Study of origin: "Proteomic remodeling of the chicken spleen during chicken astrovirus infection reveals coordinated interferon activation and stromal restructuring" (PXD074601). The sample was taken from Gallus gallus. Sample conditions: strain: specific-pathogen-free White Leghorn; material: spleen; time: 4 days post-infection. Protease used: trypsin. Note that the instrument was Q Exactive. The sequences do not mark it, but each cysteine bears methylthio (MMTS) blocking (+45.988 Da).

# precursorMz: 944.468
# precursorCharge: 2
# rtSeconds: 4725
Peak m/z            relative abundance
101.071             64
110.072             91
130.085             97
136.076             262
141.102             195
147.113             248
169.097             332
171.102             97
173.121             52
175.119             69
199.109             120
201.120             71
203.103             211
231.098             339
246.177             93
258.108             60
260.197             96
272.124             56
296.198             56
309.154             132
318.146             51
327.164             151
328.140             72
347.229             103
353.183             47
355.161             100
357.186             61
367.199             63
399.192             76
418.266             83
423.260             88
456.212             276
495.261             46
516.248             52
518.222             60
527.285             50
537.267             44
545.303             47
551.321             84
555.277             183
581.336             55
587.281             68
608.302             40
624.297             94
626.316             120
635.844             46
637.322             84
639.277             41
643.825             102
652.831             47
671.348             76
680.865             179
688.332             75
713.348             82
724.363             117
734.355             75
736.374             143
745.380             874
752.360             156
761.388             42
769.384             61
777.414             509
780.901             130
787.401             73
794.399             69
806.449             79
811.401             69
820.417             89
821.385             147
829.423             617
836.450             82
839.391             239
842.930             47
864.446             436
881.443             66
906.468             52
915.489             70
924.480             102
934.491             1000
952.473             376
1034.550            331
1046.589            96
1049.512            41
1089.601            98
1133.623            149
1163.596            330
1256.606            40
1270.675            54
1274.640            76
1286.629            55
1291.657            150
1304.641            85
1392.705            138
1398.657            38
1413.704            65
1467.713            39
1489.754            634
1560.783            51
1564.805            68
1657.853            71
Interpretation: TEPAPTQEVASPEQYIK - 0.99
Mods: none | Monoisotopic mass: 1886.9262 Da | Cleavages seen: 13 of 16 | From protein: Eukaryotic translation initiation factor 4E (EIF4E, A0A8V0XMZ0) | Position in protein: 105-121 | Organism: Gallus gallus | Precursor neutral mass: 1886.921 Da
Peak identities: 745.380 (y13^2) | 1489.754 (y13) | 829.423 (y15^2) | 777.414 (y6) | 864.446 (y7) | 231.098 (b2) | 169.097 (internal PA) | 1034.550 (y9) | 1163.596 (y10) | 456.212 (internal PTQE) | 136.076 (immonium Y) | 147.113 (y1) | 203.103 (a2) | 141.102 (internal PA-CO) | 555.277 (internal PTQEV) | 1291.657 (y11) | 736.374 (y13-H2O^2) | 1392.705 (y12) | 780.901 (y14^2) | 199.109 (internal PT) | 626.316 (internal PTQEVA) | 355.161 (internal PEQ) | 130.085 (y1-NH3) | 260.197 (y2) | 624.297 (internal PAPTQE) | 820.417 (y15-H2O^2) | 423.260 (y3) | 551.321 (y4) | 637.322 (y11-H2O^2) | 1274.640 (y11-NH3) | 399.192 (b4) | 1657.853 (y15) | 101.071 (immonium Q) | 367.199 (internal PAPT) | 518.222 (internal PEQY) | 258.108 (internal QE) | 1560.783 (y14)
Likely co-fragmented peptide: LSLEGDHSLPPSAYATVK/2 at m/z 942.99, with 347.229 (y3) | 418.266 (y4) | 752.360 (b7) | 836.450 (y8) | 839.391 (b8) | 952.473 (b9) | 1046.589 (y10) | 1133.623 (y11) | 1270.675 (y12) | 1304.641 (b13) | 1467.713 (b14)